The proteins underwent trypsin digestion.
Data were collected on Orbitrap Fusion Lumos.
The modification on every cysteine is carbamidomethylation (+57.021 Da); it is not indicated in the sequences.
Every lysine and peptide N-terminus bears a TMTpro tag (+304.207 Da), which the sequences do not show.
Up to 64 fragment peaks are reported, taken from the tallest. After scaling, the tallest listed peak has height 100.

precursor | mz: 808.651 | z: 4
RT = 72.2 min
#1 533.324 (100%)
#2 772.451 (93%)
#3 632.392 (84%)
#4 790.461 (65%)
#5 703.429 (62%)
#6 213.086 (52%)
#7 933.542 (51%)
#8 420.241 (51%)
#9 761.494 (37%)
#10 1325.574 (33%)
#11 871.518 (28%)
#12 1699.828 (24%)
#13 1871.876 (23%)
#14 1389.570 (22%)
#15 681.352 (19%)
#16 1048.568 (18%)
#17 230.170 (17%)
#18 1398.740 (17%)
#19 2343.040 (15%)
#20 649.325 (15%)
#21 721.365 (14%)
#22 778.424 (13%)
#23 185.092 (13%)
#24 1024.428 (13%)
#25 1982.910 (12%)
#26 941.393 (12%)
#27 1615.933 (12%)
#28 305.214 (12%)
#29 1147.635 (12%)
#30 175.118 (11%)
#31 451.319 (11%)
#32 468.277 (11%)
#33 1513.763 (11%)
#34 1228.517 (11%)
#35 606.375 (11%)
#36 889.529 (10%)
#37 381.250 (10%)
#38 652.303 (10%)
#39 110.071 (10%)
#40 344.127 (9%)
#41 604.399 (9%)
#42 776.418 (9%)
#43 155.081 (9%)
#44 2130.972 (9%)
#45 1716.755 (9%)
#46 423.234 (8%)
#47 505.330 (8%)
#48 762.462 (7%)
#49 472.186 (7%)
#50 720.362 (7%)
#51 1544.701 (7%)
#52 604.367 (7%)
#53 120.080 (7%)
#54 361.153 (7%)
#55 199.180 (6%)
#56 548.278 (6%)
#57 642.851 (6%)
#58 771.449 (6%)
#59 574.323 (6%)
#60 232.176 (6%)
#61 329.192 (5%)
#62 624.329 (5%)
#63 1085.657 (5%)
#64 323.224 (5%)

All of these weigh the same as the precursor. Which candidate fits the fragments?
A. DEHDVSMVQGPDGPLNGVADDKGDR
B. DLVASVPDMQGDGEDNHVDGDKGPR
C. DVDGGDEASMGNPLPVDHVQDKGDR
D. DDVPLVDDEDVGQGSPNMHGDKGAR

B, namely DLVASVPDMQGDGEDNHVDGDKGPR.

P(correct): 99%
Peak assignments: [(110.071, "H immonium"), (155.081, "internal GP"), (175.118, "y(1)"), (185.092, "internal PD-CO"), (213.086, "internal PD"), (305.214, "cleaved tag"), (329.192, "y(3)"), (344.127, "internal PDM"), (381.250, "y(4)^2+"), (420.241, "b(1)"), (472.186, "internal PDMQ"), (505.330, "a(2)"), (533.324, "b(2)"), (548.278, "y(12)^3+"), (574.323, "y(8)^2+"), (604.399, "a(3)"), (632.392, "b(3)"), (642.851, "y(9)^2+"), (703.429, "b(4)"), (761.494, "y(4)"), (762.462, "a(5)"), (772.451, "b(5)-H2O"), (790.461, "b(5)"), (871.518, "b(6)-H2O"), (889.529, "b(6)"), (933.542, "y(6)"), (1048.568, "y(7)"), (1147.635, "y(8)"), (1398.740, "y(10)"), (1513.763, "y(11)"), (1699.828, "y(13)"), (1871.876, "y(15)"), (1982.910, "y(16)-NH3"), (2130.972, "y(17)"), (2343.040, "y(19)")]